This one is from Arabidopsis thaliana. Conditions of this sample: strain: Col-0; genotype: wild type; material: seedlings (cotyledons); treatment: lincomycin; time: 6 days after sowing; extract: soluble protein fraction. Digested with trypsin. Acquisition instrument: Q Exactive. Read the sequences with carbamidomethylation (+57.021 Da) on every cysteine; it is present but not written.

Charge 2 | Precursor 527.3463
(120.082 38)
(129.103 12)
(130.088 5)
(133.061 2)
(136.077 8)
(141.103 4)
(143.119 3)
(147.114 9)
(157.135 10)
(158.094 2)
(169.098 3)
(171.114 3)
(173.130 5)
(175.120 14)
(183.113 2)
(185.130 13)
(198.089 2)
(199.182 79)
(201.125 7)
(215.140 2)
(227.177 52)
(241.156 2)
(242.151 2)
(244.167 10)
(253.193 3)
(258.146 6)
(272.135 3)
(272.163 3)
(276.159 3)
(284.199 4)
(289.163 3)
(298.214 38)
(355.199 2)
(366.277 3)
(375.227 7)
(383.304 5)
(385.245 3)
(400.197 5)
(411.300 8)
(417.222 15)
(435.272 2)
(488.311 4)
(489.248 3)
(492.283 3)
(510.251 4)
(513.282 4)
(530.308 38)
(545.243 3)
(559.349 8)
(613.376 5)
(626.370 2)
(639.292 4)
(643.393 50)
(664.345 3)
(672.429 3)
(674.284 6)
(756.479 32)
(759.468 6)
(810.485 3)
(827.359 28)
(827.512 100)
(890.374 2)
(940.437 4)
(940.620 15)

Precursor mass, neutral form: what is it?
Mass (neutral) 1052.678 Da, computed as (m/z − 1.00728) × 2.

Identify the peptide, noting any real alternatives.
ILALLIQNR
Confidence in the match: 0.99
Other possibilities: none close

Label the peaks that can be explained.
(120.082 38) [unknown]
(129.103 12) [unknown]
(130.088 5) [unknown]
(133.061 2) [unknown]
(136.077 8) [unknown]
(141.103 4) [unknown]
(143.119 3) [unknown]
(147.114 9) [unknown]
(157.135 10) [int(LA-28)]
(158.094 2) [y1-17]
(169.098 3) [unknown]
(171.114 3) [unknown]
(173.130 5) [unknown]
(175.120 14) [y1]
(183.113 2) [unknown]
(185.130 13) [int(LA)]
(198.089 2) [unknown]
(199.182 79) [a2]
(201.125 7) [unknown]
(215.140 2) [unknown]
(227.177 52) [b2]
(241.156 2) [unknown]
(242.151 2) [int(IQ)]
(244.167 10) [unknown]
(253.193 3) [unknown]
(258.146 6) [unknown]
(272.135 3) [y2-17]
(272.163 3) [unknown]
(276.159 3) [unknown]
(284.199 4) [unknown]
(289.163 3) [y2]
(298.214 38) [b3]
(355.199 2) [unknown]
(366.277 3) [unknown]
(375.227 7) [unknown]
(383.304 5) [a4]
(385.245 3) [unknown]
(400.197 5) [y3-17]
(411.300 8) [b4]
(417.222 15) [y3]
(435.272 2) [unknown]
(488.311 4) [unknown]
(489.248 3) [unknown]
(492.283 3) [unknown]
(510.251 4) [unknown]
(513.282 4) [y4-17]
(530.308 38) [y4]
(545.243 3) [unknown]
(559.349 8) [unknown]
(613.376 5) [unknown]
(626.370 2) [y5-17]
(639.292 4) [unknown]
(643.393 50) [y5]
(664.345 3) [unknown]
(672.429 3) [unknown]
(674.284 6) [unknown]
(756.479 32) [y6]
(759.468 6) [unknown]
(810.485 3) [y7-17]
(827.359 28) [unknown]
(827.512 100) [y7]
(890.374 2) [unknown]
(940.437 4) [unknown]
(940.620 15) [unknown]

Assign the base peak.
The identity of the m/z 827.512 peak is y7: the last 7 residues (ALLIQNR), charge 1+.

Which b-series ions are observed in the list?
b2, b3 and b4.

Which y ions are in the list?
y1, y2, y3, y4, y5, y6 and y7.

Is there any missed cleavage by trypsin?
No.